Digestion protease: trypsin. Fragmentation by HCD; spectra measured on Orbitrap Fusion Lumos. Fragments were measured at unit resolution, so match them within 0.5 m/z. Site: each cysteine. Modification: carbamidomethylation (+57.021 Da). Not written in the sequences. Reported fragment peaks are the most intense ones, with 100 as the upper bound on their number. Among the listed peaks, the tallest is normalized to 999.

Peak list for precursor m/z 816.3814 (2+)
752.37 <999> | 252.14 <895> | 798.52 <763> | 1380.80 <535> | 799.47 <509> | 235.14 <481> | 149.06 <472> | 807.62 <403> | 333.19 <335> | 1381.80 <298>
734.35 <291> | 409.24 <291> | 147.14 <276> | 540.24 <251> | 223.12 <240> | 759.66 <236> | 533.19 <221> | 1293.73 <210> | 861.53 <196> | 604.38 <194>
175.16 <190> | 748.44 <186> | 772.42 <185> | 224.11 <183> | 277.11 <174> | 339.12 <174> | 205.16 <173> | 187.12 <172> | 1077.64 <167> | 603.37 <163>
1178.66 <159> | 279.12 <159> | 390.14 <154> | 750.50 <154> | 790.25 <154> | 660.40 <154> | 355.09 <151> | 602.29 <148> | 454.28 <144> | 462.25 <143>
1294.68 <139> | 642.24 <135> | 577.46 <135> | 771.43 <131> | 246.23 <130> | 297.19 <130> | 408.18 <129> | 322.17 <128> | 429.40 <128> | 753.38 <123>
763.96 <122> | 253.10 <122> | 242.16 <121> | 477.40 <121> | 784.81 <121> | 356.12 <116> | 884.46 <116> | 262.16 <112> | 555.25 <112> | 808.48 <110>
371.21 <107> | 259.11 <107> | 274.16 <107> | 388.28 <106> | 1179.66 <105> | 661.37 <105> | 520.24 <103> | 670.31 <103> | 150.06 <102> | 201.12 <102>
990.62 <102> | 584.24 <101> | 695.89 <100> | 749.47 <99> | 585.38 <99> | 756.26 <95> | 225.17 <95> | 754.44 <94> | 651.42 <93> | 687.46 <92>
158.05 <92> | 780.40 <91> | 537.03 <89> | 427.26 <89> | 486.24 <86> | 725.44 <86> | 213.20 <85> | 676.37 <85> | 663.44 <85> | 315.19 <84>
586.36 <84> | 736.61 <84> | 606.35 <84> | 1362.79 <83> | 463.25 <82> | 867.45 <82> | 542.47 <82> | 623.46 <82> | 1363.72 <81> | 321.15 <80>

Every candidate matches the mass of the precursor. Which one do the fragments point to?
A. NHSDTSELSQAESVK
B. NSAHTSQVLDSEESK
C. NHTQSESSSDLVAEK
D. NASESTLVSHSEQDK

A - NHSDTSELSQAESVK.

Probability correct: 99%
Identified fragments: y1 at 147.14 | b2-17 at 235.14 | y2 at 246.23 | b2 at 252.14 | b3-18 at 321.15 | b3-17 at 322.17 | y3 at 333.19 | b3 at 339.12 | b4 at 454.28 | y4 at 462.25 | y5 at 533.19 | b5 at 555.25 | b6 at 642.24 | y6 at 661.37 | y7 at 748.44 | y7 M+1 at 749.47 | prec-18(2+) at 807.62 | y8 at 861.53 | b8 at 884.46 | y9 at 990.62 | y10 at 1077.64 | y11 at 1178.66 | y11 M+1 at 1179.66 | y12 at 1293.73 | y12 M+1 at 1294.68 | y13 at 1380.80 | y13 M+1 at 1381.80